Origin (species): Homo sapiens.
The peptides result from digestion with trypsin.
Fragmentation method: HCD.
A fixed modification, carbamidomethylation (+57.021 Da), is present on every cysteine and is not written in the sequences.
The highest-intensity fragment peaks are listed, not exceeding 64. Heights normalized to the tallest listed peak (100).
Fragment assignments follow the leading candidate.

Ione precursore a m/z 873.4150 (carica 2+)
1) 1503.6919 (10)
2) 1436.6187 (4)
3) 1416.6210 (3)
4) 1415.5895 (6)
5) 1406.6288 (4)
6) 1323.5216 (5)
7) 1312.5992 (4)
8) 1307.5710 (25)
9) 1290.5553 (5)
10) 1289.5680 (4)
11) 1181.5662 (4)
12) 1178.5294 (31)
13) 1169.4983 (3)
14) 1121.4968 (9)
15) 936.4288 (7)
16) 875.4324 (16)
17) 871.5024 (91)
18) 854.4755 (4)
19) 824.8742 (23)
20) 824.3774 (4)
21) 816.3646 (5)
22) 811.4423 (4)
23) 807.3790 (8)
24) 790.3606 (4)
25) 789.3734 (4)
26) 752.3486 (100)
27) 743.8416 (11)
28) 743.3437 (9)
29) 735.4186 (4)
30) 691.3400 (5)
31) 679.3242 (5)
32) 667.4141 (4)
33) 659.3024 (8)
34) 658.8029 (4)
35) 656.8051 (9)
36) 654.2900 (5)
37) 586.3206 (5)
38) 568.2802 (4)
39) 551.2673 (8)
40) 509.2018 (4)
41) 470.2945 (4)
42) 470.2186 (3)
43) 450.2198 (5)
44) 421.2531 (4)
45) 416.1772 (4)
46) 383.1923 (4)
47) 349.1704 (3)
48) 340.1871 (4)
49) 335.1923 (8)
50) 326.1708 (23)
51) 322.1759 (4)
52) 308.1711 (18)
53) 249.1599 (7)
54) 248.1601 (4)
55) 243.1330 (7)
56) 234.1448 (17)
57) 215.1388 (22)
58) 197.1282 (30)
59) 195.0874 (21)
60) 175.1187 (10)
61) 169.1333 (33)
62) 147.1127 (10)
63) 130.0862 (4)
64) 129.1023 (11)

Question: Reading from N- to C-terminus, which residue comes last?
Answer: Residue: lysine (K).

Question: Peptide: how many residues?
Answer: A total of 16 residues.

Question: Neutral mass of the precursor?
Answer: Computed: 1744.815 Da. Method: (m/z − 1.00728) × 2.

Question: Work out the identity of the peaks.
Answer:
- y1 +K, 147.1127
- y2 +T, 248.1601
- y3 +S, 335.1923
- y4 +D, 450.2198
- y5 +T, 551.2673
- y6 +Q, 679.3242
- y7 +Q, 807.3790
- y8 +E, 936.4288
- y10 +GQ, 1121.4968
- y11 +G, 1178.5294
- y12 +E, 1307.5710
- y12++, 654.2900
- y13 +V, 1406.6288
- y14 +P, 1503.6919
- y14++, 752.3486
- b2 +EI, 243.1330
- b3 +P, 340.1871
- y1-H2O, 129.1023
- y1-NH3, 130.0862
- y7-H2O, 789.3734
- y7-NH3, 790.3606
- y12-H2O, 1289.5680
- y12-NH3, 1290.5553
- y14-H2O++, 743.3437
- y14-NH3++, 743.8416
- b3-H2O, 322.1759
- a2, 215.1388
- internal-PV-CO, 169.1333
- internal-PV, 197.1282
- internal-PVE, 326.1708
- internal-PVEG, 383.1923

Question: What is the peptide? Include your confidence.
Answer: EIPVEGGQEQQTDSTK
Certainty: very strong, 99%
Close rivals: none

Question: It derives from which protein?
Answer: Isoform 2 of Ras GTPase-activating protein nGAP (RASAL2, Q9UJF2-2), residues 110 to 125.

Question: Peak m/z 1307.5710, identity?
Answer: The annotation at m/z 1307.5710 is y12, which stands for the last 12 residues (EGGQEQQTDSTK), charge 1+.

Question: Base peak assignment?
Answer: What appears at m/z 752.3486 is y14++, namely the last 14 residues (PVEGGQEQQTDSTK), charge 2+.

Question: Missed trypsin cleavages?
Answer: Count: 0.